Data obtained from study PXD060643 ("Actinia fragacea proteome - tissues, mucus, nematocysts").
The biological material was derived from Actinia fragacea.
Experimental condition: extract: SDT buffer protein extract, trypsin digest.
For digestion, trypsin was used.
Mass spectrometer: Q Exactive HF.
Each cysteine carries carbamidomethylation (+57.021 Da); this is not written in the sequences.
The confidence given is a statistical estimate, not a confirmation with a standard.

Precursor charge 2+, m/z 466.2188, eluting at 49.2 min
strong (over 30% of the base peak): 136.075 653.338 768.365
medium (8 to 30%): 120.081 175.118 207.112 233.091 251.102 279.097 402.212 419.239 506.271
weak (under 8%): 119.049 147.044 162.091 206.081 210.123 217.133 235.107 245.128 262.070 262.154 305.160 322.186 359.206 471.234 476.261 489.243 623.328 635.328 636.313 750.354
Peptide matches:
1) YDFSPFR (confidence 99%)
Elemental formula: C45H58N10O12; Mass error: -0.6 ppm; Intensity explained: 90%; Bond coverage: 6 of 6; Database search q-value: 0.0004; Protein: DELTA-actitoxin-Afr1c (A0A515MEN7); Protein positions: 138-144; Measured neutral mass: 930.423 Da; Termini: one end was not made by the enzyme
Fragment annotation:
  120.081 Imm-F
  136.075 Imm-Y
  175.118 y1
  207.112 FS-CO internal
  235.107 FS internal
  245.128 y4-NH3 2+
  251.102 a2
  279.097 b2
  305.160 y2-NH3
  322.186 y2
  402.212 y3-NH3
  419.239 y3
  489.243 y4-NH3
  506.271 y4
  635.328 y5-H2O
  636.313 y5-NH3
  653.338 y5
  750.354 y6-H2O
  768.365 y6